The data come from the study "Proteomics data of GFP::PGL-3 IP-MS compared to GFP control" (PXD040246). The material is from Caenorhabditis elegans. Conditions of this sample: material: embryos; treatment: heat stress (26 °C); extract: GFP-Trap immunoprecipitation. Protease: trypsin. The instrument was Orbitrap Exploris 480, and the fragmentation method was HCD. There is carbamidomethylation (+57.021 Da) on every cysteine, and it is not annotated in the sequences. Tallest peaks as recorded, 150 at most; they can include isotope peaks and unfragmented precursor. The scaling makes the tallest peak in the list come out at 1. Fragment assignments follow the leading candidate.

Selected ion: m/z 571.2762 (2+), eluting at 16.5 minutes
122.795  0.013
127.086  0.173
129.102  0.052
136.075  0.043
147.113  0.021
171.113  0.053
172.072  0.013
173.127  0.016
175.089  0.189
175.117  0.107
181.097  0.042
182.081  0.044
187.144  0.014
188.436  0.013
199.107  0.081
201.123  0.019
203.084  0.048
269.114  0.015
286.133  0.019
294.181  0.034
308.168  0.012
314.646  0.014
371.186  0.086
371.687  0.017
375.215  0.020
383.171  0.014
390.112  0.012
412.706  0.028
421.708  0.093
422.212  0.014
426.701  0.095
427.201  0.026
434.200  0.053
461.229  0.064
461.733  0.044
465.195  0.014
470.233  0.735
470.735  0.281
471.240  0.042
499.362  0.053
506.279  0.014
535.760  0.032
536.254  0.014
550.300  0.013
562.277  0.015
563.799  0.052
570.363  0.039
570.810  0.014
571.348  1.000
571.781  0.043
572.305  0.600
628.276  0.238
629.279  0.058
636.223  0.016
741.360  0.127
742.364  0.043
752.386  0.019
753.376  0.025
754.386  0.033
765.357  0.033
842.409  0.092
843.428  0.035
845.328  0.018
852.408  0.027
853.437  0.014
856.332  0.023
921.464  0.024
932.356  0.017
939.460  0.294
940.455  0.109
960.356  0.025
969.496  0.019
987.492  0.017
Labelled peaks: 175.117: y1; 434.200: y4; 286.133: y5^2+; 628.276: y6; 314.646: y6^2+; 741.360: y7; 371.186: y7^2+; 842.409: y8; 421.708: y8^2+; 939.460: y9; 470.233: y9^2+; 535.760: y10^2+; 203.084: b2; 765.357: b8; 852.408: b9; 426.701: b9^2+; 412.706: y8-H2O^2+; 921.464: y9-H2O; 461.229: y9-H2O^2+; 383.171: b4-H2O; 175.089: a2; 562.277: parent-H2O^2+; 171.113: int. IG; 181.097: int. PT-H2O; 199.107: int. PT; 308.168: int. IGH; 371.687: y7^2+ iso1; 422.212: y8^2+ iso1; 427.201: b9^2+ iso1; 461.733: y9-H2O^2+ iso1; 470.735: y9^2+ iso1; 471.240: y9^2+ iso2; 629.279: y6 iso1; 742.364: y7 iso1
Interpretation: AMPTIGHGSDR (confidence 99%)
Mods: none
Chemical formula: C46H76N16O16S
Monoisotopic mass: 1140.5346 Da
Precursor mass error: +2.8 ppm
Share of listed intensity explained: 54%
Bond coverage: 10 of 10
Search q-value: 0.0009
From protein: 60S ribosomal protein L32 (rpl-32, Q22716)
Position in protein: 53-63
Residues the ladder does not order: none